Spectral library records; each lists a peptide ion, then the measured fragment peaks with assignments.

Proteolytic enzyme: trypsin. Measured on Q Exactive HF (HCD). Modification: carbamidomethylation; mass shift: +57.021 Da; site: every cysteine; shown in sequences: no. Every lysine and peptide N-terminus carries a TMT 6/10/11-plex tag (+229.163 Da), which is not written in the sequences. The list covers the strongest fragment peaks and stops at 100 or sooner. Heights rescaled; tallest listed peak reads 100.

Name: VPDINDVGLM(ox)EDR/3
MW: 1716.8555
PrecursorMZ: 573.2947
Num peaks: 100
101.072 3
102.055 6 imm(E)
110.072 9
112.087 2 imm(R-NH3)
116.071 4
119.049 3
120.081 11
132.102 3
136.076 42
143.118 9
155.082 3
158.093 7 y1-NH3
159.092 4
161.092 3
169.134 5
171.092 5
171.113 4
173.081 4
173.150 6
175.119 36 y1
176.160 7
184.072 3
185.092 3
186.153 4
187.108 8
188.160 8
197.129 4
199.108 4
201.123 5
202.082 3
207.113 3
212.067 3
213.051 3
213.087 5
228.135 4
229.119 4
229.167 3
230.077 6
230.170 100 cleaved tag
235.108 3
247.197 3
248.181 18
273.213 4
287.192 3
290.146 11 y2
301.208 6
301.244 18 a1
315.260 5
317.202 3
327.237 15
329.239 45 b1
340.742 2
341.234 4
343.254 8
345.197 4
358.229 9
359.213 4
376.276 24
386.272 4
408.768 14
414.292 6
419.189 3 y3
422.766 18
433.298 2
442.240 3
442.323 3
444.287 17
458.284 23
463.308 3
468.313 6
471.314 5
482.260 5
489.360 3
493.821 5
496.272 3
502.226 6 y4-CH4SO
516.824 3
518.313 3
522.277 3
540.336 3
541.319 63 b3
543.336 4
544.308 3
558.346 5
560.362 3
566.225 4 y4
587.323 3
614.371 2
615.310 3 y5-CH4SO
654.403 11 b4
662.362 3
664.435 7
672.331 20 y6-CH4SO
681.459 3
736.330 5 y6
822.399 8
844.525 4
883.473 6 b6
887.567 5
915.561 8
Probability correct: 0.99